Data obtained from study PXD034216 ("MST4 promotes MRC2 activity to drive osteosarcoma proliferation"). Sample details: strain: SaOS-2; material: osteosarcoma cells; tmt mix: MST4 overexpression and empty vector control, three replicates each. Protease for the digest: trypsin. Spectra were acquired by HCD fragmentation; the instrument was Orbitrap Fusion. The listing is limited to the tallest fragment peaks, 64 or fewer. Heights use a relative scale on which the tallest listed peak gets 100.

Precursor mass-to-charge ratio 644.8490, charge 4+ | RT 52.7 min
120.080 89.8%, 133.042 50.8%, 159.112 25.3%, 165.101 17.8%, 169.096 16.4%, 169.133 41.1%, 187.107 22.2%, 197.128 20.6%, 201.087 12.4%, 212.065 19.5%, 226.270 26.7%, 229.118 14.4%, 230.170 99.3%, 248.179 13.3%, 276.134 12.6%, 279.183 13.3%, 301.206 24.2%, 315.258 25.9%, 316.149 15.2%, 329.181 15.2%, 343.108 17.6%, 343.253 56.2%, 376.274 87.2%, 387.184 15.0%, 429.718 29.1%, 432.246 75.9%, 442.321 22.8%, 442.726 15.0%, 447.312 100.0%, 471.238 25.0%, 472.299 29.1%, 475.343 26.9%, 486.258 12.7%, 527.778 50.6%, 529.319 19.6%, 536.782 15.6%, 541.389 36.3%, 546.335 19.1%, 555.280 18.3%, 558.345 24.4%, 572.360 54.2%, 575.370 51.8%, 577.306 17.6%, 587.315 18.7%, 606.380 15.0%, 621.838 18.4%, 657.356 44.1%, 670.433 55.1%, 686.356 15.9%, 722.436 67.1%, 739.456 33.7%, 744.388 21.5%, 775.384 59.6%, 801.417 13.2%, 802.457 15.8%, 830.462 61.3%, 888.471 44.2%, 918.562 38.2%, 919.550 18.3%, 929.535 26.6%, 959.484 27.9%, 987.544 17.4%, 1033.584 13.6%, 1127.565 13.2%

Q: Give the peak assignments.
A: 376.274: y1; 447.312: y2; 575.370: y3; 722.436: y4; 918.562: y6; 1033.584: y7; 301.206: b1; 432.246: b2; 657.356: b4; 744.388: b5; 801.417: b6; 959.484: b8; 558.345: y3-NH3; 1127.565: b10-H2O; 316.149: int SVE; 387.184: int SVEA; 120.080: immonium F; 230.170: intact tag

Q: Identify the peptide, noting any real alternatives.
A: (tmt)-AMPQSGTGVSVEAVDPVFQAK(tmt)
Reliability: 99%

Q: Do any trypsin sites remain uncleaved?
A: No.